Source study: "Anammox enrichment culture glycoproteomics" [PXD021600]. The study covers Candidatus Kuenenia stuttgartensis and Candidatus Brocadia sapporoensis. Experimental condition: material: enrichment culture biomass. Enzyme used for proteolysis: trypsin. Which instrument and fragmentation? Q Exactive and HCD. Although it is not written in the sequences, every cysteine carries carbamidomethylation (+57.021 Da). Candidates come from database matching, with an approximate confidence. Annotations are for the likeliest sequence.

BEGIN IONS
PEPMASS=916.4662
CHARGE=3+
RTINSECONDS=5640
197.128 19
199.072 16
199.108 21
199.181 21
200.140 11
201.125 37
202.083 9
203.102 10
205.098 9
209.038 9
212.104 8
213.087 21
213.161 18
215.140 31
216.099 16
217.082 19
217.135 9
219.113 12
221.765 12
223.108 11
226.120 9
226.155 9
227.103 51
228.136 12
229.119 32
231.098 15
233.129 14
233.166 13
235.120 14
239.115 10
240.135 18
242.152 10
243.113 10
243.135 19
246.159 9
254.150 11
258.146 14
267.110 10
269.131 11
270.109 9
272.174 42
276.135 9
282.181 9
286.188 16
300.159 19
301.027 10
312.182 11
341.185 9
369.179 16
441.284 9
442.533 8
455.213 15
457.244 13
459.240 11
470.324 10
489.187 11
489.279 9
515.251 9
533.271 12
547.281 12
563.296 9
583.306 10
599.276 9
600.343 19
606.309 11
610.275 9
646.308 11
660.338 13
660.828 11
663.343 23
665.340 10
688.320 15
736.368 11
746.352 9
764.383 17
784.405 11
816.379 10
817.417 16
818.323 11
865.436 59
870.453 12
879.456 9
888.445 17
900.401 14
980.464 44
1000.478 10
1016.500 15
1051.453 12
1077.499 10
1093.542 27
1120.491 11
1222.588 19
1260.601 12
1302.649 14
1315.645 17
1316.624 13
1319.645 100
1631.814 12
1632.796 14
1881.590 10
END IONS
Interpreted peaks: y2+ +HR (312.182) | y3+ +F (459.240) | y4+ +F (606.309) | y5+ +G (663.343) | y6+ +T (764.383) | y7+ +T (865.436) | y8+ +D (980.464) | y9+ +I (1093.542) | y9++ (547.281) | y10+ +E (1222.588) | y11+ +P (1319.645) | y11++ (660.338) | y14+ +AQL (1631.814) | b3+ +GLE (300.159) | b12+ (1315.645) | y5-NH3+ (646.308) | y17-H2O++ (1000.478) | b4-H2O+ (369.179) | b6-H2O+ (583.306) | KAQL internal (441.284) | PEID internal (455.213) | EKAQ internal (457.244) | TEEE internal (489.187)
Rank 1: GLESLTEEEKAQLPEIDTTGFFHR (fairly high)
PTMs: none | Formula: C121H187N31O42 | Intensity explained: 31% | Backbone bonds with an ion: 13 of 23 | Residues the ladder does not order: G1-E3, S4-K10, A11-Q12, H23-R24